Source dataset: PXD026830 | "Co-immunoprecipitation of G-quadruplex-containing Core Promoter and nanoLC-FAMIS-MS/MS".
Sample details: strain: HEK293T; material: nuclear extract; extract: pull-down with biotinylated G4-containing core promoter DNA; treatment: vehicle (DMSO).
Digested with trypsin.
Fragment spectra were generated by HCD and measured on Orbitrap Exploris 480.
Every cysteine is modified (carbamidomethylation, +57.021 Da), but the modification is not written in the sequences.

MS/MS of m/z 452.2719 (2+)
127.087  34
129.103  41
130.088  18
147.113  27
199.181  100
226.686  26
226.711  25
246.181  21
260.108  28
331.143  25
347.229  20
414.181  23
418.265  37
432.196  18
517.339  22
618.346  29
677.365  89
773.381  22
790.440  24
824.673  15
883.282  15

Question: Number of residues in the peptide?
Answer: It contains 8 residues.

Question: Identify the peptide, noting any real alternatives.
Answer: LICVATVK
Chance of being right: 0.99

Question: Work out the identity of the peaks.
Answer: [(129.103, "y1-H2O"), (130.088, "y1-NH3"), (147.113, "y1"), (199.181, "a2"), (246.181, "y2"), (260.108, "internal-CV"), (331.143, "internal-CVA"), (347.229, "y3"), (418.265, "y4"), (517.339, "y5"), (677.365, "y6")]

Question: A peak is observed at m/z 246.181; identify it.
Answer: Peak at m/z 246.181, assigned y2: the last 2 residues (VK), charge 1+.